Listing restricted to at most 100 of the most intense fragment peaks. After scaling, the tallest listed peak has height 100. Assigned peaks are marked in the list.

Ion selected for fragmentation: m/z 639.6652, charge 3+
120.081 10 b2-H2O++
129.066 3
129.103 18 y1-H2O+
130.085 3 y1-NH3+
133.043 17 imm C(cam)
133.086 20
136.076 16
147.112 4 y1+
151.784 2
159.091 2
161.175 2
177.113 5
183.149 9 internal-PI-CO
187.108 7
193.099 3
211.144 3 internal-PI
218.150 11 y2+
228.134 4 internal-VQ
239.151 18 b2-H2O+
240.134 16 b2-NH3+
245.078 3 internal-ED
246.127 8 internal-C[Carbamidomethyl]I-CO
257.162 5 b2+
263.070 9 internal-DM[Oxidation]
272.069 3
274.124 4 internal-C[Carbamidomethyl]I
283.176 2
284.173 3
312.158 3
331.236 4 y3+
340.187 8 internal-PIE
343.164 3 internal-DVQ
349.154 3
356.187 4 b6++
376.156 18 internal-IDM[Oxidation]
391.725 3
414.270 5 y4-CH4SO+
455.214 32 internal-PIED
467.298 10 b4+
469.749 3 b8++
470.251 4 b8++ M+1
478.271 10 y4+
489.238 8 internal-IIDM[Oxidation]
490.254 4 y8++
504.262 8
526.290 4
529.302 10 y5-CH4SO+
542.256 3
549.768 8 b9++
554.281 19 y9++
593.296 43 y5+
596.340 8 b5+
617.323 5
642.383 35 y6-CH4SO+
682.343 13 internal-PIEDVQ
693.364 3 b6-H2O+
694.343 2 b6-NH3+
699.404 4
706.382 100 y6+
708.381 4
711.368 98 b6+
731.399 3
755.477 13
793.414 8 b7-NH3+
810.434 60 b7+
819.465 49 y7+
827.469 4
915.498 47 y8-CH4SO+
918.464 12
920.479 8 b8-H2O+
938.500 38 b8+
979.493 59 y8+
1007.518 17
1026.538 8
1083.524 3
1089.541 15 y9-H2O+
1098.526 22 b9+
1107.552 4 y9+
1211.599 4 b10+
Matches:
#1 KQPIEDVQC[Carbamidomethyl]IIDM[Oxidation]IAK: 0.99
Mods: carbamidomethylation on C9 and oxidation on M13; Calculated mass: 1915.9747 Da; Matched intensity: 85%; Bond coverage: 13 of 15; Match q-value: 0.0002; Residues whose order the peaks leave open: K1-Q2, P3-I4

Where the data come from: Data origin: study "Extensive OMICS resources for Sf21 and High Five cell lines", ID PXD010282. Organisms in this study: Spodoptera frugiperda and Trichoplusia ni. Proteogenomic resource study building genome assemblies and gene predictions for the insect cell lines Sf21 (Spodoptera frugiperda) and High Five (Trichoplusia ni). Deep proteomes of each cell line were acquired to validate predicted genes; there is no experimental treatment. Enzyme: trypsin. Fragment peaks have been charge-reduced to 1+ wherever their charge could be determined.